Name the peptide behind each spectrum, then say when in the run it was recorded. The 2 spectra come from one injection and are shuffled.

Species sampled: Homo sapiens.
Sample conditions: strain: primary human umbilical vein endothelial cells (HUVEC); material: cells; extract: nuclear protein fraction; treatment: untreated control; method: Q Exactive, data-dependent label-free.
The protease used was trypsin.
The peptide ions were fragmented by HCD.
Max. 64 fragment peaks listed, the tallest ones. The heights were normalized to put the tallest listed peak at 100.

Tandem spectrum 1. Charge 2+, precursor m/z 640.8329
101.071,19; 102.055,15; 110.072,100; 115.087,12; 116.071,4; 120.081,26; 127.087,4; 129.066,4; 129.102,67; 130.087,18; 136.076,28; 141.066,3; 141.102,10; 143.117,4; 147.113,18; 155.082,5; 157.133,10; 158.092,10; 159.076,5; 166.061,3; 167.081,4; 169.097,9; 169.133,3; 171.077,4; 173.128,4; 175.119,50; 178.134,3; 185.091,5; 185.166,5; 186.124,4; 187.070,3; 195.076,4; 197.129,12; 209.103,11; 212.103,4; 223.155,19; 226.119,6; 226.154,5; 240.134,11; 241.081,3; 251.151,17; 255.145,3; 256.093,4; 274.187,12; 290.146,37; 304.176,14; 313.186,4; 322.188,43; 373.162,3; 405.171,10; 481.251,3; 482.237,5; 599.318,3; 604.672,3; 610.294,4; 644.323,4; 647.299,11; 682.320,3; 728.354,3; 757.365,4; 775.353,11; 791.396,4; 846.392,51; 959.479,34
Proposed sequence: IAHLAQIEDDR
Match confidence: 85%
Not ruled out: another sequence or form (confidence 15%)
Fragment ions: imm Q at 101.071, imm E at 102.055, imm H at 110.072, a2 at 157.133, y1-NH3 at 158.092, y1 at 175.119, int. AH at 209.103, int. HL-CO at 223.155, int. HL at 251.151, y2 at 290.146, b3-H2O at 304.176, int. LAQ at 313.186, b3 at 322.188, y3 at 405.171, y5 at 647.299, y6 at 775.353, y7 at 846.392, y8 at 959.479
Eluted at 19.6 min

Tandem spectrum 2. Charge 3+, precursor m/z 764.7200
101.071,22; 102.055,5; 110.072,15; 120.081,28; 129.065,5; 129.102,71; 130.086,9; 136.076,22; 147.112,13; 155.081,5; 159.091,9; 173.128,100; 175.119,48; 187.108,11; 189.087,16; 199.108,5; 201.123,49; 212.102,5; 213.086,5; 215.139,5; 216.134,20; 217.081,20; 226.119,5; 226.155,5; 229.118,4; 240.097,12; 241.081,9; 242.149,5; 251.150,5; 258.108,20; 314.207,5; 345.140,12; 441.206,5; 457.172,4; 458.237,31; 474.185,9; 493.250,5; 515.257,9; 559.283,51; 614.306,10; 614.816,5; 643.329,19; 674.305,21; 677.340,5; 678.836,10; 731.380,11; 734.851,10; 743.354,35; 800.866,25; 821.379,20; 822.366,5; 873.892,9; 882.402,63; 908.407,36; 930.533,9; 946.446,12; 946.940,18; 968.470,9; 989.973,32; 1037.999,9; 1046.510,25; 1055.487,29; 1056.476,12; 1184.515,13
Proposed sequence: SILSKYDEELEGERPHSFR
Match confidence: 90%
Not ruled out: nothing close
Fragment ions: imm E at 102.055, imm H at 110.072, imm F at 120.081, imm Y at 136.076, a2 at 173.128, y1 at 175.119, b2 at 201.123, int. SK at 216.134, b3 at 314.207, y8 2+ at 493.250, y10 2+ at 614.306, y5 at 643.329, y11 2+ at 678.836, y12-NH3 2+ at 734.851, y12 2+ at 743.354, y13 2+ at 800.866, y14-NH3 2+ at 873.892, y14 2+ at 882.402, y15 2+ at 946.446, y15 2+ isotope at 946.940, y8-NH3 at 968.470, y16 2+ at 989.973, y17-NH3 2+ at 1037.999, y17 2+ at 1046.510
Eluted at 81.2 min